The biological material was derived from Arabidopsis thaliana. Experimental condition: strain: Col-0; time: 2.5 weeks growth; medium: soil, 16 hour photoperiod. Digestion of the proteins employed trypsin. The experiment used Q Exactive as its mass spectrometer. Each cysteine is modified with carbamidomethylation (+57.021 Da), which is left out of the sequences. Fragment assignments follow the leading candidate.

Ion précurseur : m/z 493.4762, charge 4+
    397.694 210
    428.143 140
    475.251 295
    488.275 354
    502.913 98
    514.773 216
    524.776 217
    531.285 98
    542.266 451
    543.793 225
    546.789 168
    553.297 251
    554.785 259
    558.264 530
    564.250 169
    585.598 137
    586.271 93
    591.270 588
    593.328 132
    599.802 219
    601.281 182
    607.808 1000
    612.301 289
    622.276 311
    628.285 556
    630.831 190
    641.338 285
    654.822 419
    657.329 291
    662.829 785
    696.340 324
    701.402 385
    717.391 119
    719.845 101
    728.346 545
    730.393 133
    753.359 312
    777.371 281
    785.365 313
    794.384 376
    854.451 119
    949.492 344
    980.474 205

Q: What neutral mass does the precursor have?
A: Neutral mass: 1969.876 Da; formula: (m/z − 1.00728) × 4.

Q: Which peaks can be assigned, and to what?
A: 558.264: y(4), 657.329: y(5), 794.384: y(6), 397.694: y(6)++, 980.474: y(7), 554.785: y(8)++, 612.301: y(9)++, 662.829: y(10)++, 728.346: y(11)++, 785.365: y(12)++, 591.270: y(14)+++, 730.393: y(6)-CH4SO, 777.371: y(6)-NH3, 719.845: y(11)-NH3++

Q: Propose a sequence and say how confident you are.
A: AQSDNMTDKWHVYM(ox)TK, secure

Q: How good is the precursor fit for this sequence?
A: The theoretical m/z is 493.4738, which gives an error of +4.8 ppm.

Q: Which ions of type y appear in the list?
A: y4, y5, y6, y7, y8, y9, y10, y11, y12 and y14.